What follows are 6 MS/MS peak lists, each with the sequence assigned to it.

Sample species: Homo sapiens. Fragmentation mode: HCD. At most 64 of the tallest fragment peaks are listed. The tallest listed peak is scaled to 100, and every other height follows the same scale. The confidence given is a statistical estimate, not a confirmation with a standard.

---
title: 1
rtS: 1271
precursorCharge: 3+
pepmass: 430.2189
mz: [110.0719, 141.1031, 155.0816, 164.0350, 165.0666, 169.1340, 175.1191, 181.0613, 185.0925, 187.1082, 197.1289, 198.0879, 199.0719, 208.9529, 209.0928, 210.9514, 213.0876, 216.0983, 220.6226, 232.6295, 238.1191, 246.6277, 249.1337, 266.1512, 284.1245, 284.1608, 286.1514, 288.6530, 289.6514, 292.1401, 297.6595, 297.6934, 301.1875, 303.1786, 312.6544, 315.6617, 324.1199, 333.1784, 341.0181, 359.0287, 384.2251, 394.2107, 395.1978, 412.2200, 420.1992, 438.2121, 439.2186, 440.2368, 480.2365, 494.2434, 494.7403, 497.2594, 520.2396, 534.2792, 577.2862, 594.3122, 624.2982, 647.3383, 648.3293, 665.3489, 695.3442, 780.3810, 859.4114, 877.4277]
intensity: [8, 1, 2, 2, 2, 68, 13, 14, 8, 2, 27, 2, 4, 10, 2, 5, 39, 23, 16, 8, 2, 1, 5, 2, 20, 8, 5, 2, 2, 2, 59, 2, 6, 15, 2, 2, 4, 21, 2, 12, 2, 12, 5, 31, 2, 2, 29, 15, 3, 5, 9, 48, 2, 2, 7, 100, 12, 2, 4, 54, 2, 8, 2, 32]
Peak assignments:
immonium H: 110.0719
internal-PG: 155.0816
a2: 169.1340
y1: 175.1191
internal-PD-28: 185.0925
internal-VS: 187.1082
b2: 197.1289
internal-SQ-18: 198.0879
internal-PD: 213.0876
internal-SQ: 216.0983
y3(2+): 220.6226
y4(2+): 249.1337
b3-18: 266.1512
internal-PDA: 284.1245
b3: 284.1608
y2-17: 286.1514
internal-PGH: 292.1401
y5(2+): 297.6595
y2: 303.1786
y6(2+): 333.1784
a4: 384.2251
b4-18: 394.2107
b4-17: 395.1978
b4: 412.2200
internal-PGHQ: 420.1992
y8(2+): 439.2186
y3: 440.2368
y4-17: 480.2365
y9-18(2+): 494.2434
y4: 497.2594
y5-17: 577.2862
y5: 594.3122
b6: 624.2982
y6-17: 648.3293
y6: 665.3489
b7: 695.3442
y7: 780.3810
y8-18: 859.4114
y8: 877.4277
Top candidate: PVSQPDAPGHQR, confident
Neutral mass: 1287.635 Da

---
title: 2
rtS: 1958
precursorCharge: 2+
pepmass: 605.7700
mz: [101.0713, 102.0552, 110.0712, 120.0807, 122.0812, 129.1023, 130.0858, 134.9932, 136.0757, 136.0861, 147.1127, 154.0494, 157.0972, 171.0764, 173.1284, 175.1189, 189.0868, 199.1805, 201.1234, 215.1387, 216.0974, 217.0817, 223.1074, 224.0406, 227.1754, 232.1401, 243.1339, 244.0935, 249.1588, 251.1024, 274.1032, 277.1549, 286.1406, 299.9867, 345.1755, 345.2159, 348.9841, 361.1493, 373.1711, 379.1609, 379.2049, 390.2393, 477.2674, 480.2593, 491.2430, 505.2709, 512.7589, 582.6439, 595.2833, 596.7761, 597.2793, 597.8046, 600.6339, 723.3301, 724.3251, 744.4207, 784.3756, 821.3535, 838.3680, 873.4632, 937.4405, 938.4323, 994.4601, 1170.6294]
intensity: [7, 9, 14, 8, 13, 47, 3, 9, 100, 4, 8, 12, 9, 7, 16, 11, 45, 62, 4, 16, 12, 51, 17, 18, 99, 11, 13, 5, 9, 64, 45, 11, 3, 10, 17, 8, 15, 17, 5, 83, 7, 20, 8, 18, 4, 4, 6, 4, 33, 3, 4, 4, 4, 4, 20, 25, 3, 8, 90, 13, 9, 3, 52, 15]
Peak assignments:
immonium E: 102.0552
immonium F: 120.0807
y1: 175.1189
a2: 189.0868
b2: 217.0817
y2: 232.1401
b3: 274.1032
internal-EGV: 286.1406
a4: 345.1755
b4: 373.1711
y3: 379.2049
y4: 480.2593
y5: 595.2833
y6: 724.3251
y7: 838.3680
y8: 937.4405
y9: 994.4601
Top candidate: SEGVNQ(deam)DTFGR, fairly confident
Neutral mass: 1209.525 Da

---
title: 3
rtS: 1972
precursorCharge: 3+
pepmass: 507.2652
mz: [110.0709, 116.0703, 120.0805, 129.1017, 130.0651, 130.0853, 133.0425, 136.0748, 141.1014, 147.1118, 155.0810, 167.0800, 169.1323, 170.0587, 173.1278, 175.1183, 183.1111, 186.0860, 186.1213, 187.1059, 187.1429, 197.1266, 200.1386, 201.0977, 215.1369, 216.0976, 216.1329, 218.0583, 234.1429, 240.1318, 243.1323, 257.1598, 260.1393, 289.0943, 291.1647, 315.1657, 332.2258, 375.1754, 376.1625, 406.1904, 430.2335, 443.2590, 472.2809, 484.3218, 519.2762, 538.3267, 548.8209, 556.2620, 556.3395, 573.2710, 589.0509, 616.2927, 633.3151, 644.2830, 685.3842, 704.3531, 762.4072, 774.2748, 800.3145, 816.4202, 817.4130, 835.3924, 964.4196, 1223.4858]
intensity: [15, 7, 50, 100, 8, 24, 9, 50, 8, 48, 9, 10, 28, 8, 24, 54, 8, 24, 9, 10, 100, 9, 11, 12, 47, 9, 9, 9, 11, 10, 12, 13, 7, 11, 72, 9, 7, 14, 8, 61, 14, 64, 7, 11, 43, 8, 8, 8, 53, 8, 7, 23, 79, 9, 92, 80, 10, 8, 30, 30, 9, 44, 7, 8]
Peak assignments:
b2-18(2+): 120.0805
y1-18: 129.1017
y1-17: 130.0853
y1: 147.1118
internal-AN: 186.0860
internal-SV: 187.1059
internal-IE-28: 215.1369
internal-QS: 216.0976
y2-18: 216.1329
y2: 234.1429
b2-17: 240.1318
internal-IE: 243.1323
b2: 257.1598
y5(2+): 260.1393
y3: 291.1647
internal-QSV: 315.1657
y4: 406.1904
b4: 443.2590
y5: 519.2762
b5-18: 538.3267
b5: 556.3395
y6-17: 616.2927
y6: 633.3151
b6: 685.3842
y7: 704.3531
b7: 816.4202
y8: 835.3924
Top candidate: KQSVIEMANLDGSK, confident
Neutral mass: 1518.774 Da

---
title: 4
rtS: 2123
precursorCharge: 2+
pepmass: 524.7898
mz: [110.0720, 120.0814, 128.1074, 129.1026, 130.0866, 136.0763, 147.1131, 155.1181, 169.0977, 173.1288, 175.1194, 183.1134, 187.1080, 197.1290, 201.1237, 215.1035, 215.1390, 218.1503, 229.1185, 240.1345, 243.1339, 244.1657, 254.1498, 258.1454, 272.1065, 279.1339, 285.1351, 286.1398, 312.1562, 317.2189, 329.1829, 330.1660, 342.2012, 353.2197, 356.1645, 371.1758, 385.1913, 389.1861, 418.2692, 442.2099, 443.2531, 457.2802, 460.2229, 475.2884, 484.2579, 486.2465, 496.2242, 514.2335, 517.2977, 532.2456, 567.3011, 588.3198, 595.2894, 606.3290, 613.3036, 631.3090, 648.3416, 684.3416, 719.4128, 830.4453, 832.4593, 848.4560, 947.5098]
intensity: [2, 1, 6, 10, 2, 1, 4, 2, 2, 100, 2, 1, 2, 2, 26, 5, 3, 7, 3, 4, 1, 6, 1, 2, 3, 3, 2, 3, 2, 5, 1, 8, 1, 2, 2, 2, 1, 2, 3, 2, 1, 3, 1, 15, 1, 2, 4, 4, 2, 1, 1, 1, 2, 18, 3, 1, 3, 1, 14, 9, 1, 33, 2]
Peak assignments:
y1-18: 129.1026
y1-17: 130.0866
y1: 147.1131
a2: 173.1288
b2-18: 183.1134
b2: 201.1237
internal-EL-28: 215.1390
y2: 218.1503
internal-VE: 229.1185
internal-GTV-18: 240.1345
internal-EL: 243.1339
internal-GTV: 258.1454
b3-18: 312.1562
y3: 317.2189
internal-GTVA: 329.1829
b3: 330.1660
internal-VEL: 342.2012
internal-MGTV: 389.1861
y4: 418.2692
b4: 443.2531
y5-18: 457.2802
y5: 475.2884
y6-18: 588.3198
y6: 606.3290
b6-18: 613.3036
b6: 631.3090
y7: 719.4128
y8-18: 830.4453
y8: 848.4560
Top candidate: TVELMGTVAK, confident
Neutral mass: 1047.565 Da

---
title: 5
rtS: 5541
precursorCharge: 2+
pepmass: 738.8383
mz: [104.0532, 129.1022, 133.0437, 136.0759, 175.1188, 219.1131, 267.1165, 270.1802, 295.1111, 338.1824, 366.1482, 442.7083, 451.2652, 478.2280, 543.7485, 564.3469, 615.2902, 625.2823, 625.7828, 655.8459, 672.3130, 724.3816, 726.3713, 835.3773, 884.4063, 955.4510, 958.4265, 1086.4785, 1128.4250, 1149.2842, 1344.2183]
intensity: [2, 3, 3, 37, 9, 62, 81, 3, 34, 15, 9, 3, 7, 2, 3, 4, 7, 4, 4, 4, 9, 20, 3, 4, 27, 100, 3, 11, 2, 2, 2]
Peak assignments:
immonium M: 104.0532
immonium C(cam): 133.0437
immonium Y: 136.0759
y1: 175.1188
internal-YM-28: 267.1165
internal-YM: 295.1111
y2: 338.1824
internal-YMA: 366.1482
y6(2+): 442.7083
y3: 451.2652
y7(2+): 478.2280
y8(2+): 543.7485
y4: 564.3469
y9(2+): 625.2823
y9(2+)+i: 625.7828
y5: 724.3816
y6: 884.4063
y7: 955.4510
y8: 1086.4785
Top candidate: (ac)-GKYMAC(cam)C(cam)LLYR, fairly confident
Neutral mass: 1475.662 Da

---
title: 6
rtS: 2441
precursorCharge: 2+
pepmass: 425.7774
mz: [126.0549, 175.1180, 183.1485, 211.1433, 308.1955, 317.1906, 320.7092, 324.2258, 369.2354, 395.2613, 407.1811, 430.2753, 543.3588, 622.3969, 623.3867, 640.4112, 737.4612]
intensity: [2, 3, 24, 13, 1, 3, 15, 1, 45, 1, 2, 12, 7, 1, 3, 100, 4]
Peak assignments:
y1: 175.1180
a2: 183.1485
b2: 211.1433
b3: 308.1955
y3: 317.1906
y6(2+): 320.7092
internal-PIL: 324.2258
y7(2+): 369.2354
internal-PILA: 395.2613
y4: 430.2753
y5: 543.3588
y6-17: 623.3867
y6: 640.4112
y7: 737.4612
Top candidate: LPPILAAR, confident
Neutral mass: 849.540 Da